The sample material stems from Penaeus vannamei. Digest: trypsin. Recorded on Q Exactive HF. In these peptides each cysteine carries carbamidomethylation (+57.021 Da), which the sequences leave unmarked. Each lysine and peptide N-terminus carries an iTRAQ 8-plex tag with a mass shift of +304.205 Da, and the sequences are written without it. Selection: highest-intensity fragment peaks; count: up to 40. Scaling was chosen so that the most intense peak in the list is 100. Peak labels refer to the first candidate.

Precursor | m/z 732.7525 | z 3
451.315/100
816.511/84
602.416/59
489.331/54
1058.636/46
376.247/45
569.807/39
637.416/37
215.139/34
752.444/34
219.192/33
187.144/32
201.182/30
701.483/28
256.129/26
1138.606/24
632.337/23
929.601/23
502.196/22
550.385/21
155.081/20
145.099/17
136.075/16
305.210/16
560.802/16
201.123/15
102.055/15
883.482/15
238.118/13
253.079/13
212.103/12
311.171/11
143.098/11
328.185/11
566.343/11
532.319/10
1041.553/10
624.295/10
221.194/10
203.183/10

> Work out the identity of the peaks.
451.315 (y1); 550.385 (y2); 637.416 (y3); 752.444 (y4); 883.482 (y5); 1041.553 (y7); 1138.606 (y8); 569.807 (y8++); 376.247 (b1); 489.331 (b2); 602.416 (b3); 701.483 (b4); 816.511 (b5); 929.601 (b6); 1058.636 (b7); 560.802 (y8-H2O++); 155.081 (int(PG)); 238.118 (int(PGT-H2O)); 256.129 (int(PGT)); 328.185 (int(LVD)); 502.196 (int(PGTMD)); 102.055 (immonium E); 305.210 (cleaved tag)

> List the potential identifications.
AILVDLEPGTMDSVK (prob. 0.99)

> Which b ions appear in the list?
b1, b2, b3, b4, b5, b6 and b7.

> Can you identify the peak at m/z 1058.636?
The ion observed at m/z 1058.636 is b7. It represents the first 7 residues (AILVDLE), charge 1+.

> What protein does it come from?
Putative tubulin beta-1 chain (C7M84_020724, A0A3R7QA79), residues 389 to 403; number of other genes with the same peptide: 1.